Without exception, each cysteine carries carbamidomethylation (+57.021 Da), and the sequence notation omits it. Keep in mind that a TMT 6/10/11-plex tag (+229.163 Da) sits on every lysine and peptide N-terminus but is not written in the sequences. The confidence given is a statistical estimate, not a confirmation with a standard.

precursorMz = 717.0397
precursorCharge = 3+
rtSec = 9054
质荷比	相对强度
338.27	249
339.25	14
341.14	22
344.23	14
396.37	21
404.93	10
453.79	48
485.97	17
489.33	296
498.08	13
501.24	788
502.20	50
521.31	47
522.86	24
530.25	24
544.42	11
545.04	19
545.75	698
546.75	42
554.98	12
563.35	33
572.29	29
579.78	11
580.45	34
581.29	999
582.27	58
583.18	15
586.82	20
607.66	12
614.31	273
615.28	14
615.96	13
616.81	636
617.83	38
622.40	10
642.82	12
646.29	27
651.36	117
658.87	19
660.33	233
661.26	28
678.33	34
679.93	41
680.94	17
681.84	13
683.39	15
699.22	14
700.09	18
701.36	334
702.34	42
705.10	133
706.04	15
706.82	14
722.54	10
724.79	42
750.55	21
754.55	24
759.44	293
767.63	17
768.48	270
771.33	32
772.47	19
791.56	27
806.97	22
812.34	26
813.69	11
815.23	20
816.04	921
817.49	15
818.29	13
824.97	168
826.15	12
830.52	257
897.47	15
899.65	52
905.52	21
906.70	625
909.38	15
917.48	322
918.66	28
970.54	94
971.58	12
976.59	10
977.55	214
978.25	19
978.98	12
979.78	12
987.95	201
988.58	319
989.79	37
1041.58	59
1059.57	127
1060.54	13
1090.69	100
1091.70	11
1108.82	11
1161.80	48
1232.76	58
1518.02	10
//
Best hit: SFVDLDALAASESLYYR
P(correct): 99%
Modifications: only the fixed ones
Mass error: +1.4 ppm
Matched intensity: 87%
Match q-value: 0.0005
Protein match: Membrane-associated protein (PAPYR_1043, A0ABQ8UVC9)
Location: 1371-1387
Species: Paratrimastix pyriformis
Residues the ladder does not order: S1-V3, D6-A7
Annotation:
m/z 338.27: y(2) +YR
m/z 501.24: y(3) +Y
m/z 614.31: y(4) +L
m/z 701.36: y(5) +S
m/z 830.52: y(6) +E
m/z 917.48: y(7) +S
m/z 988.58: y(8) +A
m/z 1059.57: y(9) +A
m/z 530.25: y(9)++
m/z 586.82: y(10)++ +L
m/z 679.93: y(12)++ +DA
m/z 563.35: b(3) +SFV
m/z 678.33: b(4) +D
m/z 791.56: b(5) +L
m/z 977.55: b(7) +DA
m/z 489.33: b(7)++
m/z 1090.69: b(8) +L
m/z 545.75: b(8)++
m/z 1161.80: b(9) +A
m/z 581.29: b(9)++
m/z 1232.76: b(10) +A
m/z 616.81: b(10)++
m/z 768.48: b(13)++ +SES
m/z 824.97: b(14)++ +L
m/z 987.95: b(16)++ +YY
m/z 970.54: y(8)-H2O
m/z 1041.58: y(9)-H2O
m/z 521.31: y(9)-H2O++
m/z 651.36: b(11)-H2O++
m/z 759.44: b(13)-H2O++
m/z 816.04: b(14)-H2O++
m/z 660.33: b(11)++ or b(4)-H2O
m/z 906.70: b(15)++ or b(6)
m/z 502.20: y(3) 13C
m/z 615.28: y(4) 13C
m/z 702.34: y(5) 13C
m/z 918.66: y(7) 13C
m/z 971.58: y(8)-H2O 13C
m/z 1060.54: y(9) 13C
m/z 1091.70: b(8) 13C

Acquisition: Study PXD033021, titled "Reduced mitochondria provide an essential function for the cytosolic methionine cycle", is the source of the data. Sampled organism(s): Paratrimastix pyriformis. Conditions of this sample: material: cells; tmt channels: differential centrifugation subcellular fractions (LOPIT). The protein sample was treated with trypsin for digestion. MS/MS on Orbitrap Fusion, fragmentation by CID. Low-resolution MS/MS; allow 0.5 m/z on fragment masses.